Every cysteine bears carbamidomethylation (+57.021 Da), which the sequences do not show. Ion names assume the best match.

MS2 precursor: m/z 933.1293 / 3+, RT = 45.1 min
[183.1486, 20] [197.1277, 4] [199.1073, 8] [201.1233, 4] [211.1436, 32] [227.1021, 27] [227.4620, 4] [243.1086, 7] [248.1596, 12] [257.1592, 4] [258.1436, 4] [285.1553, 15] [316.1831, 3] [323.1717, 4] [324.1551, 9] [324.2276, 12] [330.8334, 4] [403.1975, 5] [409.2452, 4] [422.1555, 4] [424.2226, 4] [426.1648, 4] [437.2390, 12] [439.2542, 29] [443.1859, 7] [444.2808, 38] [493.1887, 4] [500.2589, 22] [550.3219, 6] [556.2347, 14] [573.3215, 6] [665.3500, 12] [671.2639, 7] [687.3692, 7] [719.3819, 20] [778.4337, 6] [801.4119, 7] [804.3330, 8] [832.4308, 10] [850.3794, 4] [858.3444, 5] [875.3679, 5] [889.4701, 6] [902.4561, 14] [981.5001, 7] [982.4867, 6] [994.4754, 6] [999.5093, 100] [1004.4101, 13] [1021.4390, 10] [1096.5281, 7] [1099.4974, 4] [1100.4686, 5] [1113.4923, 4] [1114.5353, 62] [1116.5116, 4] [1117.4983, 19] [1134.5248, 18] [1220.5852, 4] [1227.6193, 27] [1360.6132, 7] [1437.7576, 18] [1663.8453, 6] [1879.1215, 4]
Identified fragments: internal IP-CO at 183.15, internal PV at 197.13, internal PT at 199.11, internal VT at 201.12, internal IP at 211.14, internal PE at 227.10, internal NQ at 243.11, y2 at 248.16, a3 at 257.16, b3 at 285.16, internal PEP at 324.16, internal PLI at 324.23, internal IPEP at 437.24, internal PLID at 439.25, internal NQAE at 443.19, y4 at 444.28, y9²⁺ at 500.26, internal PEPLI at 550.32, internal PTNNE at 556.23, y5 at 573.32, internal PEPLID at 665.35, y6 at 687.37, y13²⁺ at 719.38, y7 at 801.41, b7-NH3 at 804.33, y15²⁺ at 832.43, b8-NH3 at 875.37, y8 at 902.46, y9-H2O at 981.50, y9-NH3 at 982.49, y9 at 999.51, b9-NH3 at 1004.41, b9 at 1021.44, y10-H2O at 1096.53, y10 at 1114.54, b10-H2O at 1116.51, b10-NH3 at 1117.50, b10 at 1134.52, y11 at 1227.62, b12 at 1360.61, y13 at 1437.76, y15 at 1663.85
First choice: GNLYMNQAEIPEPLIDPTNNEPVTK (high, 99%)
Explained intensity: 87%; Cleavages seen: 13 of 24; Protein's organism: Chaetomium thermophilum

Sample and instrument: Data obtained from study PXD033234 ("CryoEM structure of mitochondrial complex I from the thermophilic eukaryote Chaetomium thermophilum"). Species: Thermochaetoides thermophila. The sample: material: purified mitochondrial complex I. The digest was prepared with trypsin. Instrument: Orbitrap Fusion Lumos; fragmentation: HCD.